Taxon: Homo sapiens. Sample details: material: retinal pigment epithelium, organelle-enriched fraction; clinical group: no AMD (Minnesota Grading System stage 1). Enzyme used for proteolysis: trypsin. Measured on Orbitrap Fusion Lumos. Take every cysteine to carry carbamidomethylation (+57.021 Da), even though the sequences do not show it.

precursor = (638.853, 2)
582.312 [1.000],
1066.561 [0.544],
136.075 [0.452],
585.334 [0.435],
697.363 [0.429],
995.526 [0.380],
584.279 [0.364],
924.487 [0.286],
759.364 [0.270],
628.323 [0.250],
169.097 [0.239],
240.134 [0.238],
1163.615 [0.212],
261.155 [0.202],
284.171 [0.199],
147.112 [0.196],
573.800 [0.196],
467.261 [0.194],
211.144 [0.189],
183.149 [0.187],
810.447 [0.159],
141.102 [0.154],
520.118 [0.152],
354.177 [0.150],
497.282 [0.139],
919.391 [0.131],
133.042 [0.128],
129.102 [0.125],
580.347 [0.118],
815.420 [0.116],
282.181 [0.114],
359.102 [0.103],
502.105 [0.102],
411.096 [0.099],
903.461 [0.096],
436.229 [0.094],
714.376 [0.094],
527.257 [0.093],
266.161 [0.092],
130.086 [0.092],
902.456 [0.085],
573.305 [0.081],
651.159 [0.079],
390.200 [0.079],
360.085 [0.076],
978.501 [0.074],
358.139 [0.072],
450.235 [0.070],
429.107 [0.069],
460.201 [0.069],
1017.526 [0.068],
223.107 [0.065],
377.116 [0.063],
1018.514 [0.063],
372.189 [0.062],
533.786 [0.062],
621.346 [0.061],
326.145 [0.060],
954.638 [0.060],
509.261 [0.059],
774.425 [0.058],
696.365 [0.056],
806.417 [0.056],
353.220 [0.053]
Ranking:
1. IPAANILGHENK [0.99]
Modifications: none
Formula: C56H93N17O17
Monoisotopic mass: 1275.6935 Da
Intensity explained: 61%
Source protein: Isovaleryl-CoA dehydrogenase, mitochondrial (IVD, P26440)
Residues: 263-274
Organism: Homo sapiens
Measured neutral mass: 1275.691 Da
Residues the ladder does not order: none
Peaks accounted for:
582.312 → y11 2+
1066.561 → y10
697.363 → y6
995.526 → y9
584.279 → y5
924.487 → y8
169.097 → internal PA
240.134 → internal PAA
1163.615 → y11
261.155 → y2
147.112 → y1
573.800 → y11-NH3 2+
467.261 → b5
211.144 → b2
183.149 → a2
810.447 → y7
141.102 → internal PA-CO
354.177 → internal PAAN
129.102 → y1-H2O
580.347 → b6
282.181 → b3
527.257 → y4
130.086 → y1-NH3
573.305 → y11-H2O 2+
390.200 → y3
978.501 → y9-NH3
450.235 → b5-NH3
372.189 → y3-H2O
533.786 → y10 2+
353.220 → b4